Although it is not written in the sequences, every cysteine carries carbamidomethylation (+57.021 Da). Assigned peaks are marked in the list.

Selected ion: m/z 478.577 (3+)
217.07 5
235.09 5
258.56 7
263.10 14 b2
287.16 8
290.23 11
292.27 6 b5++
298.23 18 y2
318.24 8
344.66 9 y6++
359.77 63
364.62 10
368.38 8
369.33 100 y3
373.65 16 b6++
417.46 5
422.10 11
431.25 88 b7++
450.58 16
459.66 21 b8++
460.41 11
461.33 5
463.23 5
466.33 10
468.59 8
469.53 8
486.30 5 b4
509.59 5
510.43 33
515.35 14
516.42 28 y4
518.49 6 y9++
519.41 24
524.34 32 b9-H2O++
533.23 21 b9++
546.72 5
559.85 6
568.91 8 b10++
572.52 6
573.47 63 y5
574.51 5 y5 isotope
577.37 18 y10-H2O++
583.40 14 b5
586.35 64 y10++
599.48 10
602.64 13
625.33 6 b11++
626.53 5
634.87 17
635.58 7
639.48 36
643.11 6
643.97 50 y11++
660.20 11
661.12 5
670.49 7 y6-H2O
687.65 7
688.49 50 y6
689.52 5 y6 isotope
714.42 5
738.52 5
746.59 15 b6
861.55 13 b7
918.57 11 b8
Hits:
1. FDK[+8.0142]SPYDGFAIR[+10.0083] (0.99)
Mods: a heavy SILAC label on K3 and a heavy SILAC label on R12 | Formula: C54[13C]12H94N10[15N]6O19 | Theoretical neutral mass: 1432.7106 Da | Protein: Molybdopterin molybdenumtransferase (moeA, P65407) | Location: 53-64 | Residues whose order the peaks leave open: none

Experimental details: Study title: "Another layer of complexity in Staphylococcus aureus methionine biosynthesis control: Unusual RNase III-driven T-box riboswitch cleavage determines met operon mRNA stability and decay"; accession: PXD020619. The sample was prepared from Staphylococcus aureus subsp. aureus str. Newman. enzyme=trypsin. The peptide ions were fragmented by CID. Fragment m/z values are accurate only to about 0.5.